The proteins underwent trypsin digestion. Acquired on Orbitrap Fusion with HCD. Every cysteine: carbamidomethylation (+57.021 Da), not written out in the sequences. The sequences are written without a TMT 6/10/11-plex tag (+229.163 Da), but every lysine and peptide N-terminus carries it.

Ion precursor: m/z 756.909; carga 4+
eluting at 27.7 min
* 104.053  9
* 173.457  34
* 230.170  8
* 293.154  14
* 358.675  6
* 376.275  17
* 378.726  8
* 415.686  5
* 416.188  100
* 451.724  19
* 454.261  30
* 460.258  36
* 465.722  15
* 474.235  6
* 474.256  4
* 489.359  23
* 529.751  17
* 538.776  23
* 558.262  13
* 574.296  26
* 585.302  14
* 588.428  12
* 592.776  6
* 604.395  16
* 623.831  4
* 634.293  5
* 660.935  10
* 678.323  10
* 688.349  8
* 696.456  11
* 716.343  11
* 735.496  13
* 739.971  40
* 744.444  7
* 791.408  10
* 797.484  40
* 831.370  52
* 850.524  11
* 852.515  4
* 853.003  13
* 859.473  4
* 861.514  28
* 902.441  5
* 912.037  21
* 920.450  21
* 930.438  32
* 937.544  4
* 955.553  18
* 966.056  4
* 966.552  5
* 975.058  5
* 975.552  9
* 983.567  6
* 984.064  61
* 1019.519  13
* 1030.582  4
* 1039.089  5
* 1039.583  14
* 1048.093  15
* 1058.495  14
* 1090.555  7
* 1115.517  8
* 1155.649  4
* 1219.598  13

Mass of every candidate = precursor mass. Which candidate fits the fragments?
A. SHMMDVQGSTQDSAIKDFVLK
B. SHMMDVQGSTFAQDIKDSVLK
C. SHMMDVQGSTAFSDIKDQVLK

Candidate A.

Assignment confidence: near certain
Peak identities: 416.19 b5^2, 984.06 y14^2, 831.37 b5, 739.97 y9^2, 797.48 y10^2, 930.44 b6, 454.26 b2, 861.51 y11^2, 489.36 y2, 912.04 y12^2, 955.55 y13^2, 376.28 y1, 529.75 b7^2, 604.40 y6^2, 1048.09 y15^2, 465.72 b6^2, 1058.50 b7, 1039.58 y15-17^2, 293.15 b3^2, 585.30 b3, 853.00 y11-17^2, 735.50 y4, 558.26 b8^2, 588.43 y3, 696.46 y8^2, 850.52 y5, 716.34 b4, 660.94 y7^2, 104.05 M immonium, 975.55 y14-17^2, 688.35 a4, 1115.52 b8, 230.17 cleaved tag, 592.78 b9-18^2, 358.68 b4^2, 975.06 y14-18^2, 1039.09 y15-18^2, 902.44 a6, 852.52 y11-18^2